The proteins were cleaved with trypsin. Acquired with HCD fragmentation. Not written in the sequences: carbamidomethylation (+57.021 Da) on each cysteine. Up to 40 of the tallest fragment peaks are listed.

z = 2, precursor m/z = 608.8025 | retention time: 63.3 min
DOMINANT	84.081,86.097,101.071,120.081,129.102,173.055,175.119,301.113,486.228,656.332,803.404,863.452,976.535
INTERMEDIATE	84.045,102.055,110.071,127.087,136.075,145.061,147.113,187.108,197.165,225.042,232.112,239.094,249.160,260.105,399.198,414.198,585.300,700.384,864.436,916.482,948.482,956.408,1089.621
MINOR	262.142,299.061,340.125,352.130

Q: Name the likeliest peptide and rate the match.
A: (+43.01)-EQLFAVSHDK [99%]

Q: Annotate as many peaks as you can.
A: 147.113 [y1], 262.142 [y2], 399.198 [y3], 486.228 [y4], 585.300 [y5], 656.332 [y6], 803.404 [y7], 916.482 [y8], 173.055 [b1], 301.113 [b2], 414.198 [b3], 129.102 [y1-H2O], 145.061 [a1], 187.108 [VS internal], 340.125 [SHD internal], 84.045 [immonium E-H2O], 84.081 [immonium K-NH3], 86.097 [immonium L/I], 101.071 [immonium Q], 102.055 [immonium E], 110.071 [immonium H], 120.081 [immonium F]

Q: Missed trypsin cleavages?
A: None were missed.

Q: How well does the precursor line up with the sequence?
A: The error is +1.7 ppm relative to the theoretical m/z of 608.8015.

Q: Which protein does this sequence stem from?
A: Presequence protease, mitochondrial (PITRM1, Q5JRX3), residues 991 to 1000.